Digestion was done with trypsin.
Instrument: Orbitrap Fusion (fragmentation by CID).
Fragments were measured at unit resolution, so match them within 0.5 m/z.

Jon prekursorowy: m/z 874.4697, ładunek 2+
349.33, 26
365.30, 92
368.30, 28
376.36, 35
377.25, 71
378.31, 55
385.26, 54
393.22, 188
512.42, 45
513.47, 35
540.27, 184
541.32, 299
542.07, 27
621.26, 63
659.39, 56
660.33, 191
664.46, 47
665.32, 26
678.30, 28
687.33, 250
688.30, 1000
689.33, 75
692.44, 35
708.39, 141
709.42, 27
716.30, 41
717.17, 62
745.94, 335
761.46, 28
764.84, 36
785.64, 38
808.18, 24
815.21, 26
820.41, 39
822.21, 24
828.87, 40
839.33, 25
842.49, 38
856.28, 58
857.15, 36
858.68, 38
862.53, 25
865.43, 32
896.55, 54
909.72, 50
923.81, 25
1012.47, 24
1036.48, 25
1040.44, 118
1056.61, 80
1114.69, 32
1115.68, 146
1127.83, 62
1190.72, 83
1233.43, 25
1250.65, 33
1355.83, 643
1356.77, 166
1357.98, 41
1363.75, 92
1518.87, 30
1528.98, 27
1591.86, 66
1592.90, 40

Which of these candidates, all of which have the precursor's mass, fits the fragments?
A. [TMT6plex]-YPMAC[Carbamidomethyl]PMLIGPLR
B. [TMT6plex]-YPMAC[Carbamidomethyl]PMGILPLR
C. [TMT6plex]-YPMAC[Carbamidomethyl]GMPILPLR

Choice C, [TMT6plex]-YPMAC[Carbamidomethyl]GMPILPLR. Number of matched b and y ions: 10 for A, 11 for B and 15 for C.

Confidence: very strong, 99%
Explained peaks:
- y3, 385.26
- y6, 708.39
- y8, 896.55
- y9, 1056.61
- y12, 1355.83
- b1, 393.22
- b3, 621.26
- b4, 692.44
- b7, 1040.44
- b9, 1250.65
- b10, 1363.75
- y3-NH3, 368.30
- a1, 365.30
- a4, 664.46
- a7, 1012.47
- precursor-H2O^2, 865.43
- y6+i, 709.42
- y12+i, 1356.77